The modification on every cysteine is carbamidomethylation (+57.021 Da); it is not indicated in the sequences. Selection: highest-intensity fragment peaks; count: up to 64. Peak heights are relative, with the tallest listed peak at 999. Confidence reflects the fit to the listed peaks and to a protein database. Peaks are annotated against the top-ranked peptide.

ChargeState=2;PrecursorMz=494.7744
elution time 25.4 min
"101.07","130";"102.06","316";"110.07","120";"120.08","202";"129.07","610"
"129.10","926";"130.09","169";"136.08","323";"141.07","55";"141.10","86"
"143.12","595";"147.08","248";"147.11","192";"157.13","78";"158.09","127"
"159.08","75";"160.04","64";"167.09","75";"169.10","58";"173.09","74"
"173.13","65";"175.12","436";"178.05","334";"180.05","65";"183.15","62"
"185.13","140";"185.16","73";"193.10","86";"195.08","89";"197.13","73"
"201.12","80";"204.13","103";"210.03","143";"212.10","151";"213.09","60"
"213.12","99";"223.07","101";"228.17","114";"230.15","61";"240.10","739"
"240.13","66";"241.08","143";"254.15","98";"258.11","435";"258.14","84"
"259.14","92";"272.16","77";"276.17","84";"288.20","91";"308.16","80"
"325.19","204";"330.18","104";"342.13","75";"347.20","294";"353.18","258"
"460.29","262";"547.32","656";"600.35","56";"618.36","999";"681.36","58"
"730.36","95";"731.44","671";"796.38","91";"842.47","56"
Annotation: 101.07 imm(Q) | 102.06 a1 | 141.07 AS-H2O internal | 157.13 IA-CO internal | 158.09 y1-NH3 | 159.08 AS internal | 173.09 AT internal | 173.13 SI-CO internal | 175.12 y1 | 185.13 IA internal | 201.12 SI internal | 240.10 b2-H2O | 241.08 b2-NH3 | 254.15 IAS-H2O internal | 258.11 b2 | 259.14 y2-NH3 | 272.16 IAS internal | 276.17 y2 | 330.18 y3-NH3 | 347.20 y3 | 353.18 b3-H2O | 460.29 y4 | 547.32 y5 | 600.35 y6-H2O | 618.36 y6 | 731.44 y7 | 842.47 y8-NH3
Candidate: EQIASIATR
Reliability: 0.99
PTMs: none
Formula: C41H73N13O15
Monoisotopic mass: 987.5349 Da
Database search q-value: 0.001
Neutral mass: 987.534 Da
Order not fixed by the main ion series: E1-Q2

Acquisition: Species: Macrostomum lignano. Cleaved with trypsin. Tandem mass spectra were obtained on Q Exactive by means of HCD fragmentation.